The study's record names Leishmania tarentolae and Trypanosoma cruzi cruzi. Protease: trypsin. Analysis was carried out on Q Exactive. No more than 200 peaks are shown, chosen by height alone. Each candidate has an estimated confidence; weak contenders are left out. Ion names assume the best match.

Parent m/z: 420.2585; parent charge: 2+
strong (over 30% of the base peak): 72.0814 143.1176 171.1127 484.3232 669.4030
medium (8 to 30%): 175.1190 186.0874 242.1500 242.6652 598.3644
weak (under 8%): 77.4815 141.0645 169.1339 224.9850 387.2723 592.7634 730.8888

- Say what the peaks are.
  175.12  y1
387.27  y3
484.32  y4
242.67  y4++
598.36  y5
669.40  y6
171.11  b2
242.15  b3
143.12  a2
186.09  internal AN
72.08  imm. V

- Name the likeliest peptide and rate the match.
  AVANPVLR, high

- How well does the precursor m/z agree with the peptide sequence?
  Against the calculated m/z of 420.2585, the error is 0.0 ppm.

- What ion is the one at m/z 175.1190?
  The peak at m/z 175.1190 is assigned to y1, which represents the last residue (R), charge 1+.